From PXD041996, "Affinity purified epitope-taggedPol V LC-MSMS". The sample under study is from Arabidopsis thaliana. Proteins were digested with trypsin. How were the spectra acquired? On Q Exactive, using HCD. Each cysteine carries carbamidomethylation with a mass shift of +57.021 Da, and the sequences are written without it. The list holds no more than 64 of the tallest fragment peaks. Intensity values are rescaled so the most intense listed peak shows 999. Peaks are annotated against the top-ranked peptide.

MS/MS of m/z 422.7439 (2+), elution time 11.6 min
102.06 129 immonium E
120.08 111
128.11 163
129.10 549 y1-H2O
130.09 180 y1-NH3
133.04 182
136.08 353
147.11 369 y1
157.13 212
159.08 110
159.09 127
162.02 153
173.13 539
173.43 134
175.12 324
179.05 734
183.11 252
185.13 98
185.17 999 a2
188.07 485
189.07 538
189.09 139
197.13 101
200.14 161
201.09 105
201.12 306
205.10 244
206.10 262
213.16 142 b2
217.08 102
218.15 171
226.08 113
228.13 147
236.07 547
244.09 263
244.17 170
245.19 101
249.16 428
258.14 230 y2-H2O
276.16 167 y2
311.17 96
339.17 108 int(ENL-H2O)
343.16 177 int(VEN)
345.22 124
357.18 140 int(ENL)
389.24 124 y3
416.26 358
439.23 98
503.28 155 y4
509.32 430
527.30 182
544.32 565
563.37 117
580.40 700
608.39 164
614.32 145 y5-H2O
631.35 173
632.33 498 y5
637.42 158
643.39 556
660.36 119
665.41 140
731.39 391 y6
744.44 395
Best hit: LVENLEK
Match confidence: 99%
Mods: none
Monoisotopic mass: 843.4702 Da
Neutral mass: 843.473 Da